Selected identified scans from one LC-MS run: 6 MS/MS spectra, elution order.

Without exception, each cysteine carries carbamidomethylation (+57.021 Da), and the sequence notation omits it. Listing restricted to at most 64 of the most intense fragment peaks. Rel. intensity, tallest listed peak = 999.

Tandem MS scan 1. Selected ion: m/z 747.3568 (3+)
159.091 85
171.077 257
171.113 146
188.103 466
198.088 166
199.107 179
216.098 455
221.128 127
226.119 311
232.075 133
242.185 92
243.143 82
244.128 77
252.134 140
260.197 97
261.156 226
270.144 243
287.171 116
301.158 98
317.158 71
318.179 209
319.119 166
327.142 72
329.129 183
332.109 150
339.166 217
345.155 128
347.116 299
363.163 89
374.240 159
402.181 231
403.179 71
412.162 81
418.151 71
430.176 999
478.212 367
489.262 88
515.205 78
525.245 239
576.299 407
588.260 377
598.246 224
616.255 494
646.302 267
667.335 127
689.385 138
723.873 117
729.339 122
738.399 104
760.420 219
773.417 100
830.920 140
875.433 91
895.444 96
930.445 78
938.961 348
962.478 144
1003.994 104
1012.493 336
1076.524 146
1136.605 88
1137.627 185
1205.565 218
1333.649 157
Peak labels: 261.156 [y2], 374.240 [y3], 489.262 [y4], 576.299 [y5], 689.385 [y6], 760.420 [y7], 962.478 [y9], 1076.524 [y10], 1205.565 [y11], 1333.649 [y12], 667.335 [y12^2], 723.873 [y13^2], 773.417 [y14^2], 830.920 [y15^2], 895.444 [y16^2], 938.961 [y17^2], 1012.493 [y18^2], 216.098 [b2], 363.163 [b3], 243.143 [y2-H2O], 244.128 [y2-NH3], 930.445 [y17-NH3^2], 198.088 [b2-H2O], 345.155 [b3-H2O], 188.103 [a2], 332.109 [int SED]
Candidate sequences:
  NTFSEDVLKENSDAISDLNK selected as M+1, probability 90%
Share of listed intensity explained: 40%
Backbone bonds with an ion: 16 of 19
Taxon: Nematostella vectensis
Measured neutral mass: 2239.049 Da (M+1 peak)

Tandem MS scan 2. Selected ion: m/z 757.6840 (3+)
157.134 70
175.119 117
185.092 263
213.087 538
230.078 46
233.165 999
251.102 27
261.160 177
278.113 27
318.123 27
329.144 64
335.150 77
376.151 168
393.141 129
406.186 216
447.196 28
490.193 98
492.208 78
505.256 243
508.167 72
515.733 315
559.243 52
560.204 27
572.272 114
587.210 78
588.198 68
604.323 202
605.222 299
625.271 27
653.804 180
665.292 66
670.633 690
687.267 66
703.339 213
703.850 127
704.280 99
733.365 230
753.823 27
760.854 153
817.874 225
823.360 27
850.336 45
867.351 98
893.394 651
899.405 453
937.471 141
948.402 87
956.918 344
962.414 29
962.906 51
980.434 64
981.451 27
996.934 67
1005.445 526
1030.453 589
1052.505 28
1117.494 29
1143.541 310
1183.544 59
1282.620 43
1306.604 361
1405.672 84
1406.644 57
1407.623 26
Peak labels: 175.119 [y1], 335.150 [y2], 406.186 [y3], 505.256 [y4], 604.323 [y5], 733.365 [y6], 893.394 [y7], 1030.453 [y8], 515.733 [y8^2], 1143.541 [y9], 572.272 [y9^2], 1306.604 [y10], 653.804 [y10^2], 1405.672 [y11], 703.339 [y11^2], 760.854 [y12^2], 817.874 [y13^2], 899.405 [y14^2], 956.918 [y15^2], 1005.445 [y16^2], 670.633 [y16^3], 261.160 [b2], 318.123 [y2-NH3], 948.402 [y15-NH3^2], 996.934 [y16-NH3^2], 233.165 [a2], 185.092 [int PD-CO], 213.087 [int PD], 230.078 [int ND], 278.113 [int YN], 329.144 [int NDV], 376.151 [int PDY], 393.141 [int DYN], 490.193 [int PDYN], 492.208 [int YNDV], 508.167 [int DYND], 605.222 [int PDYND]
Candidate sequences:
  FLPDYNDVYLHCEVVACR selected as M+1, probability 99%
Share of listed intensity explained: 86%
Backbone bonds with an ion: 16 of 17
Taxon: Nematostella vectensis
Measured neutral mass: 2270.030 Da (M+1 peak)

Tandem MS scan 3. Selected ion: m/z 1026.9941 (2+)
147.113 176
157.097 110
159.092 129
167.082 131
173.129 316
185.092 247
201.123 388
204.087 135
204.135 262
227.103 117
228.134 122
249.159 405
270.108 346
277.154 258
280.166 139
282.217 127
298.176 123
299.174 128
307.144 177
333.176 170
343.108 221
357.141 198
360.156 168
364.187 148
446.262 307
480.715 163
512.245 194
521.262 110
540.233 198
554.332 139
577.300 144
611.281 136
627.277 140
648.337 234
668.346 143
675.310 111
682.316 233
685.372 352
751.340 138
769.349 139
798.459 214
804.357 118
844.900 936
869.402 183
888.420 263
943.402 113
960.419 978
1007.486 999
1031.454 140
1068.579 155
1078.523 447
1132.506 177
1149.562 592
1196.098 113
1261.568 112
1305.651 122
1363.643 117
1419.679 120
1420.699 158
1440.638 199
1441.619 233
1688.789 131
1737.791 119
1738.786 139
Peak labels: 147.113 [y1], 204.135 [y2], 333.176 [y3], 446.262 [y4], 577.300 [y5], 648.337 [y6], 1007.486 [y9], 1078.523 [y10], 1149.562 [y11], 1305.651 [y13], 1419.679 [y15], 1688.789 [y18], 844.900 [y18^2], 888.420 [y19^2], 277.154 [b2], 364.187 [b3], 804.357 [b9], 249.159 [a2], 157.097 [int GV], 167.082 [int SP-H2O], 173.129 [int IS-CO], 185.092 [int SP], 201.123 [int IS], 228.134 [int GVA], 270.108 [int PGD], 280.166 [int ISP-H2O], 298.176 [int ISP], 299.174 [int GVAA], 357.141 [int SPGD], 360.156 [int PFD]
Candidate sequences:
  YISPGDGGGVAAPFDAMLEGK selected as M+1, probability 99%
Share of listed intensity explained: 57%
Backbone bonds with an ion: 14 of 20
Taxon: Nematostella vectensis
Measured neutral mass: 2051.974 Da (M+1 peak)

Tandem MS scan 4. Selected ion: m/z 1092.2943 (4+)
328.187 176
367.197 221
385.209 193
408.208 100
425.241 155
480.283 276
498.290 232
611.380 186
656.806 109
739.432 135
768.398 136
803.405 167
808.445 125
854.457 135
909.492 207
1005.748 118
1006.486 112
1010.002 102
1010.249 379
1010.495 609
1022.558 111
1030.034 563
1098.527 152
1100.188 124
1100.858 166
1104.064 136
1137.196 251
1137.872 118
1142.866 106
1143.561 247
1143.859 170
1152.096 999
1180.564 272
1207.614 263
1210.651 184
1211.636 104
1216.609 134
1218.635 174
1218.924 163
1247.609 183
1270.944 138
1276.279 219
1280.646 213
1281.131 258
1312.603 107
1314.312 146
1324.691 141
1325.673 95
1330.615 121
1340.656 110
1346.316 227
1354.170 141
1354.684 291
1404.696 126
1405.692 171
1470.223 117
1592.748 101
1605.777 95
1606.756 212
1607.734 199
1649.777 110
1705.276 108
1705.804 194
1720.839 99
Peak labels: 808.445 [y6], 909.492 [y7], 1022.558 [y8], 1210.651 [y10], 1324.691 [y11], 1605.777 [y14], 803.405 [y14^2], 1720.839 [y15], 1030.034 [y18^2], 1152.096 [y20^2], 768.398 [y20^3], 1280.646 [y22^2], 1354.170 [y23^2], 1404.696 [y24^2], 1470.223 [y25^2], 1649.777 [y28^2], 1100.188 [y28^3], 1142.866 [y29^3], 1180.564 [y30^3], 1276.279 [y33^3], 1346.316 [y35^3], 1010.002 [y35^4], 328.187 [b3], 425.241 [b4], 1143.561 [y20-NH3^2], 1207.614 [y21-NH3^2], 1705.276 [y29-NH3^2], 385.209 [int PLSS], 498.290 [int PLSSI], 1010.249 [y35^4 iso1], 1010.495 [y35^4 iso2]
Candidate sequences:
  LDVPLSSILQDEDMTFEQPFPLKDSGHNSTLTCQFILK selected as M+2, probability 98%
Share of listed intensity explained: 57%
Backbone bonds with an ion: 19 of 37
Taxon: Nematostella vectensis
Measured neutral mass: 4365.148 Da (M+2 peak)

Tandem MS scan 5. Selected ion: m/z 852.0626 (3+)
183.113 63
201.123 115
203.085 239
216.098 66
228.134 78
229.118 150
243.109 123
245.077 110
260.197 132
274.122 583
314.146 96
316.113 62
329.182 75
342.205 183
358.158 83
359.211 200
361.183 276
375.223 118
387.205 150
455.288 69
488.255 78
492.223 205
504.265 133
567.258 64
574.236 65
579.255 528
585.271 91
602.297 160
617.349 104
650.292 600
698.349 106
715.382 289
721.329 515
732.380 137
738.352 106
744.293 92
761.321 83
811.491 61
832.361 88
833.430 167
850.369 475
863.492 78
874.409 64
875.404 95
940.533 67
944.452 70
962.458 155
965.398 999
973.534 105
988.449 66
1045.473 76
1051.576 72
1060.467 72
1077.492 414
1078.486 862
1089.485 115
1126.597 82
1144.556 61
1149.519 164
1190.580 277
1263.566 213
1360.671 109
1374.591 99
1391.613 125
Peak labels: 361.183 [y3], 492.223 [y4], 579.255 [y5], 650.292 [y6], 721.329 [y7], 850.369 [y8], 965.398 [y9], 1078.486 [y10], 1149.519 [y11], 1263.566 [y12], 1391.613 [y13], 203.085 [b2], 274.122 [b3], 387.205 [b4], 488.255 [b5], 602.297 [b6], 715.382 [b7], 875.404 [b8], 832.361 [y8-H2O], 1060.467 [y10-H2O], 1374.591 [y13-NH3], 585.271 [b6-NH3], 698.349 [b7-NH3], 1045.473 [b10-H2O], 1144.556 [b11-H2O], 359.211 [a4], 183.113 [int TV-H2O], 201.123 [int TV], 216.098 [int TN], 228.134 [int NI], 229.118 [int LD], 243.109 [int QN], 245.077 [int DE], 314.146 [int QNA], 316.113 [int DEA], 329.182 [int ITN], 358.158 [int LDE]
Candidate sequences:
  MAAITNICSTVQNALDEAASMGER selected as M+1, probability 99%
Share of listed intensity explained: 72%
Backbone bonds with an ion: 18 of 23
Taxon: Nematostella vectensis
Measured neutral mass: 2553.166 Da (M+1 peak)

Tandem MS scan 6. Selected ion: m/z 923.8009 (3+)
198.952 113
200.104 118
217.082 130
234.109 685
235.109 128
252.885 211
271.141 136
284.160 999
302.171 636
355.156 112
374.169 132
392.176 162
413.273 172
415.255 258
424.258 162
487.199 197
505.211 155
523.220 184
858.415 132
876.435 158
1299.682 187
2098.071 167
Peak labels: 234.109 [y2], 392.176 [y4], 523.220 [y5], 302.171 [b3], 415.255 [b4], 876.435 [b9], 1299.682 [b13], 217.082 [y2-NH3], 374.169 [y4-H2O], 505.211 [y5-H2O], 284.160 [b3-H2O], 858.415 [b9-H2O], 200.104 [int AQ], 235.109 [int FS], 424.258 [int PVNL]
Candidate sequences:
  STLITDGSTPVNLFSTAQGLIGAMGTSQ selected as M+2, probability 90%
Share of listed intensity explained: 79%
Backbone bonds with an ion: 7 of 27
Measured neutral mass: 2768.381 Da (M+2 peak)

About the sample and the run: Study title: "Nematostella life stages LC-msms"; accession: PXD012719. The origin of the sample is Nematostella vectensis. Protease: trypsin. Fragmentation: HCD; instrument: Q Exactive.